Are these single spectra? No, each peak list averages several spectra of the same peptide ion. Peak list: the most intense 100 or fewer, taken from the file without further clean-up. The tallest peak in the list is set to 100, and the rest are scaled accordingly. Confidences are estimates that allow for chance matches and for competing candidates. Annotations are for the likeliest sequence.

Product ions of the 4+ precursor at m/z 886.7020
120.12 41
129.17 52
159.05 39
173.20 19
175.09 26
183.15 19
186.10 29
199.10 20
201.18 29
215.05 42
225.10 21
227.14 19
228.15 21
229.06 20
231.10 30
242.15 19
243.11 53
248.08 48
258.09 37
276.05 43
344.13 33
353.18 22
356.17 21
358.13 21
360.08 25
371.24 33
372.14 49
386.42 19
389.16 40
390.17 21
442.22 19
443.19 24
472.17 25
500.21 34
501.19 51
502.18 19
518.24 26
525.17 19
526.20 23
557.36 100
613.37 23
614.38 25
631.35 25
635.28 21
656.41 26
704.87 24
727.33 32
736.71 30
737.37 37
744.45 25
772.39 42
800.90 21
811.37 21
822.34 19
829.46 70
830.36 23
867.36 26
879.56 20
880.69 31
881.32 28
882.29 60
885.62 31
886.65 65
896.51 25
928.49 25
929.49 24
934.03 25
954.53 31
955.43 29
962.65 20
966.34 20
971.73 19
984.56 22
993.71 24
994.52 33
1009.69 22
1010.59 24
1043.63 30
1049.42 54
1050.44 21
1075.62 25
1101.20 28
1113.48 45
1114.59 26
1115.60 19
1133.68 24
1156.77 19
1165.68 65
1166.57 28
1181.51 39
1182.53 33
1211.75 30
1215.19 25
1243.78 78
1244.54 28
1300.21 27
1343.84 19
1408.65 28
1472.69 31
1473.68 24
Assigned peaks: {"120.12": "immonium F", "175.09": "y1", "248.08": "a2", "258.09": "b2-H2O", "276.05": "b2", "389.16": "b3", "443.19": "y7 2+", "500.21": "b4-H2O", "518.24": "b4", "557.36": "y9 2+", "613.37": "b5-H2O", "631.35": "b5", "635.28": "y5", "744.45": "b6", "772.39": "y6", "800.90": "y13 2+", "829.46": "y22 3+ or y14 2+", "867.36": "y7-H2O or y23 3+", "882.29": "prec-H2O 4+", "1009.69": "y27 3+", "1043.63": "y18 2+", "1101.20": "y19 2+", "1113.48": "y9", "1114.59": "y9 M+1", "1165.68": "y20 2+", "1215.19": "y21 2+", "1243.78": "y22 2+", "1300.21": "y23 2+", "1343.84": "y24 2+ or b12", "1472.69": "y12", "1473.68": "y12 M+1"}
Matches:
- QFIEILNSLGVEDVETVGKPFDPMLHEAIM(+15.99)R [confident, 99%]
Modifications: oxidation on M30 | Calculated monoisotopic mass: 3542.7789 Da | Share of listed intensity explained: 38% | Order not shown by the fragments: Q1-F2, N7-S8, V14-G18, P20-D22, P23-M24, E27-M30

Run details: Organism of origin: Zea mays. The spectra were recorded with HCD fragmentation. Fragment masses are of low resolution, good to about 0.5 m/z.